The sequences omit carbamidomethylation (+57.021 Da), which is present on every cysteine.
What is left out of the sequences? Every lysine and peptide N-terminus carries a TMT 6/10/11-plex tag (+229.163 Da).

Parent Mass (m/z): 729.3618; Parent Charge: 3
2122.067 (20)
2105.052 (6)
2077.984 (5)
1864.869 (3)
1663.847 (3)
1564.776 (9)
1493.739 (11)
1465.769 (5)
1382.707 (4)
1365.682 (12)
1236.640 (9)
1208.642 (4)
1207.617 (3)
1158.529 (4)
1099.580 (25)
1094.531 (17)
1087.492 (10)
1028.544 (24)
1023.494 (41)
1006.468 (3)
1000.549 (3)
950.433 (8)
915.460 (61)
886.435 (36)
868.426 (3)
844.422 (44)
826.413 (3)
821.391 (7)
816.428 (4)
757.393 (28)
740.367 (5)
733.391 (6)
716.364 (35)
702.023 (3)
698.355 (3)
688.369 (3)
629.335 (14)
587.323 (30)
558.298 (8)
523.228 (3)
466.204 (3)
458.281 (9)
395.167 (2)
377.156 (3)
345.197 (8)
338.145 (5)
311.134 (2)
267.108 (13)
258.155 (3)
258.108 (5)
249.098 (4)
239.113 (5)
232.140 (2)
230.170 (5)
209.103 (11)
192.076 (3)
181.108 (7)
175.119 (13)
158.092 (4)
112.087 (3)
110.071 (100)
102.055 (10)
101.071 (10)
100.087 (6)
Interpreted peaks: y1 (175.12), y4 (523.23), y7 (821.39), y8 (950.43), y9 (1087.49), y10 (1158.53), b1 (345.20), b2 (458.28), b3 (587.32), b4 (716.36), b5 (844.42), b6 (915.46), b7 (1028.54), b8 (1099.58), b9 (1236.64), b10 (1365.68), b11 (1493.74), b12 (1564.78), b13 (1663.85), y1-17 (158.09), y2-64 (258.16), y5-64 (558.30), y6-64 (629.34), y7-64 (757.39), y8-64 (886.44), y9-64 (1023.49), y10-64 (1094.53), y11-64 (1207.62), b4-18 (698.36), b5-18 (826.41), a4 (688.37), a5 (816.43), a7 (1000.55), a9 (1208.64), int. AH-28 (181.11), int. AH (209.10), int. HE-28 (239.11), int. HE-18 (249.10), int. EQ (258.11), int. HE (267.11), int. AHE (338.15), int. HEQ-18 (377.16), int. HEQ (395.17), int. AHEQ (466.20), immonium Q (101.07), immonium E (102.06), immonium H (110.07), immonium R-17 (112.09), intact tag (230.17)
Best candidate: DLEEQALAHEQAVNSM(ox)R, probability 99%
Molecular formula: C87[13C]4H149N26[15N]O33S; Theoretical neutral mass: 2185.0636 Da; Share of listed intensity explained: 90%; Bonds covered: 14 of 16; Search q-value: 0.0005; Source protein: Myosin motor domain-containing protein (NEMVEDRAFT_v1g60683, A7RUF8); Position in protein: 459-475; Measured neutral mass: 2185.064 Da; Order not shown by the fragments: N14-M16

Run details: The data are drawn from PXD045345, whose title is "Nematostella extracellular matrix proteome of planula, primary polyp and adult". The biological material was derived from Nematostella vectensis. Recorded for this sample: material: decellularized mesoglea (extracellular matrix). Digestion protease: trypsin. Spectra were acquired on Q Exactive.